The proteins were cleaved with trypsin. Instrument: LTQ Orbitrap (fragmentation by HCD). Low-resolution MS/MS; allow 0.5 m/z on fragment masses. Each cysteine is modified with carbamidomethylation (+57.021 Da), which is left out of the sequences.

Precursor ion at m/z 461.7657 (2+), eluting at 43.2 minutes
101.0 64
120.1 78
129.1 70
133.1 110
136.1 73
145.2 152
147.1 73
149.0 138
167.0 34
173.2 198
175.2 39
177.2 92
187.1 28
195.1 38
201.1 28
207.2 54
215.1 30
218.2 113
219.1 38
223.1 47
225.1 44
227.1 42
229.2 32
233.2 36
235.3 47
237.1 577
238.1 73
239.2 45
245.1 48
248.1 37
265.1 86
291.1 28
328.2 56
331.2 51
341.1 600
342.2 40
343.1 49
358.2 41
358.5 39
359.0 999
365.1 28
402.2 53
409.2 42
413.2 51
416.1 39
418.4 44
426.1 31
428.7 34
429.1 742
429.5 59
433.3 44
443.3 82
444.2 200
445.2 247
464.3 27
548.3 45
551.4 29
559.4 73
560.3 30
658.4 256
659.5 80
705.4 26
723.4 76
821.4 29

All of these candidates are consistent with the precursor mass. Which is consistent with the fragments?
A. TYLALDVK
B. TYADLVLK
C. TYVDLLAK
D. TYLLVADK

Option C, TYVDLLAK.

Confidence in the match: 99%
Identified fragments: {"y1": 147.1, "y2": 218.2, "y3": 331.2, "y4": 444.2, "y5": 559.4, "y6": 658.4, "b2": 265.1, "b6": 705.4, "y1-H2O": 129.1, "y2-NH3": 201.1, "a2": 237.1, "imm Y": 136.1, "y5 iso1": 560.3, "y6 iso1": 659.5}